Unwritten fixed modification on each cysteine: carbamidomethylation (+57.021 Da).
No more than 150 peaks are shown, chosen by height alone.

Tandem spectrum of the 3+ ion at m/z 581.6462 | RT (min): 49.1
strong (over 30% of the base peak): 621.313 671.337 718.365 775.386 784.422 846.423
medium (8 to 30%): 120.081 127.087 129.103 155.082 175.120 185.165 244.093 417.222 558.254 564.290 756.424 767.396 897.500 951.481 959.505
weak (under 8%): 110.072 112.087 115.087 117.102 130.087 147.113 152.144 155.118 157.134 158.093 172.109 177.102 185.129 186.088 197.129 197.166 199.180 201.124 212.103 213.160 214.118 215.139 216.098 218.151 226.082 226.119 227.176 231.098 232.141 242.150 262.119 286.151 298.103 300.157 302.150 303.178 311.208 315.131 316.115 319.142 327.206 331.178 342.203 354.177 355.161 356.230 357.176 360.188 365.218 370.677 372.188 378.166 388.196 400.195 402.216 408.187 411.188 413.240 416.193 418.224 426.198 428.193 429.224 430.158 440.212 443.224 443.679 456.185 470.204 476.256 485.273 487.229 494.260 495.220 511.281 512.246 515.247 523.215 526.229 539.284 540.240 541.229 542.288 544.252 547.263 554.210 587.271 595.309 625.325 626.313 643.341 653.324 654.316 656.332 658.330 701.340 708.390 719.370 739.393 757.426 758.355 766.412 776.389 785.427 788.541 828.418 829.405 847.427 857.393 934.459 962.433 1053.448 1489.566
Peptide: KNEADLLIAGPGFNAGR, 0.99
Molecular formula: C76H123N23O24; Precursor error: +3.2 ppm; Intensity explained: 81%; Bonds covered: 14 of 16; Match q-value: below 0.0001; Source protein: Glycine/betaine/sarcosine/D-proline reductase family selenoprotein B (HMPREF9195_00486, A0AA87TFR0); Protein positions: 76-92; Measured neutral mass: 1741.917 Da
Fragment matches: 112.087 immonium R-NH3 | 120.081 immonium F | 127.087 internal GP-CO | 155.082 internal GP | 157.134 internal IA-CO | 158.093 y1-NH3+ | 175.120 y1+ | 185.129 internal IA | 186.088 internal NA | 199.180 internal LL-CO | 212.103 internal GPG | 216.098 internal NE-CO | 226.082 internal NE-H2O | 226.119 b2-NH3+ | 227.176 internal LL | 232.141 y2+ | 242.150 internal IAG | 244.093 internal NE | 262.119 internal FN | 286.151 y3-NH3+ | 298.103 internal EAD-H2O | 300.157 internal ADL | 302.150 internal PGF | 303.178 y3+ | 315.131 internal NEA | 316.115 internal EAD | 319.142 internal GFN | 342.203 internal DLL | 354.177 b3-H2O+ | 355.161 b3-NH3+ | 372.188 b3+ | 388.196 y8++ | 400.195 y4-NH3+ | 413.240 internal ADLL | 416.193 internal PGFN | 417.222 y4+ | 418.224 y4+ 13C | 426.198 b4-NH3+ | 430.158 internal NEAD | 443.224 b4+ | 476.256 b9-NH3++ | 487.229 internal PGFNA | 540.240 b5-H2O+ | 541.229 b5-NH3+ | 544.252 internal PGFNAG | 547.263 y5-NH3+ | 558.254 b5+ | 564.290 y5+ | 621.313 y6+ | 643.341 a6+ | 653.324 b6-H2O+ | 654.316 b6-NH3+ | 671.337 b6+ | 701.340 y7-NH3+ | 718.365 y7+ | 719.370 y7+ 13C | 756.424 a7+ | 757.426 a7+ 13C | 758.355 y8-NH3+ | 766.412 b7-H2O+ | 767.396 b7-NH3+ | 775.386 y8+ | 776.389 y8+ 13C | 784.422 b7+ | 785.427 b7+ 13C | 829.405 y9-NH3+ | 846.423 y9+ | 847.427 y9+ 13C | 897.500 b8+ | 959.505 y10+

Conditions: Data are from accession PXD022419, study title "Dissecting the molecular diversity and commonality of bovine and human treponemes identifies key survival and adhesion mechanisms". The proteins were cleaved with trypsin. Instrument | Q Exactive.